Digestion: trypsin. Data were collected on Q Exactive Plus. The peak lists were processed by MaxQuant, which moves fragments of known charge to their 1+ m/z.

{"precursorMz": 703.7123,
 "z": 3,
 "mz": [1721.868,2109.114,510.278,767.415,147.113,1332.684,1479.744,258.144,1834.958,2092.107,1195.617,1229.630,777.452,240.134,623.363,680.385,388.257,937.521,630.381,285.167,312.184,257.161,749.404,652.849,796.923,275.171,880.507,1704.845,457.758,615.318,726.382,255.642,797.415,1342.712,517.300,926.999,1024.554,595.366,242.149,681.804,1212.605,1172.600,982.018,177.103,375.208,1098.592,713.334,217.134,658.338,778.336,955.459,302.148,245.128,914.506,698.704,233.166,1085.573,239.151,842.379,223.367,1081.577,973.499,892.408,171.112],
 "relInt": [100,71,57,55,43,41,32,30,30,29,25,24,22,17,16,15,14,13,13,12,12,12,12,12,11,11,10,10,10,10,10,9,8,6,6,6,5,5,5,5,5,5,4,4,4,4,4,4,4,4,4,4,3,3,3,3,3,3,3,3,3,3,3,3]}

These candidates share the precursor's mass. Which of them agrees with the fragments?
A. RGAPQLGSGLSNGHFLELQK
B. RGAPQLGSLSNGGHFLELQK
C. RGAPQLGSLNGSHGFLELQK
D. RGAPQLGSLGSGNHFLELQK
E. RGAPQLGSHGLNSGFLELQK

Answer: D, RGAPQLGSLGSGNHFLELQK.

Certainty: 0.99
Marked peaks: y1 (147.113); internal-LG (171.112); internal-QL (242.149); b5^2 (255.642); y2-H2O (257.161); y2-NH3 (258.144); y2 (275.171); b3 (285.167); b6^2 (312.184); b8-H2O^2 (375.208); y3 (388.257); y7^2 (457.758); b5 (510.278); y4 (517.300); a6 (595.366); y11^2 (615.318); b6 (623.363); y5 (630.381); b7 (680.385); b8-H2O (749.404); b8 (767.415); y6 (777.452); b16^2 (796.923); b9 (880.507); y7 (914.506); b10 (937.521); b19-NH3^2 (973.499); b19^2 (982.018); b11 (1024.554); b12 (1081.577); y9 (1085.573); y10 (1172.600); b13 (1195.617); y11-NH3 (1212.605); y11 (1229.630); b14 (1332.684); y12 (1342.712); b15 (1479.744); b17-NH3 (1704.845); b17 (1721.868); b18 (1834.958); p (2109.114)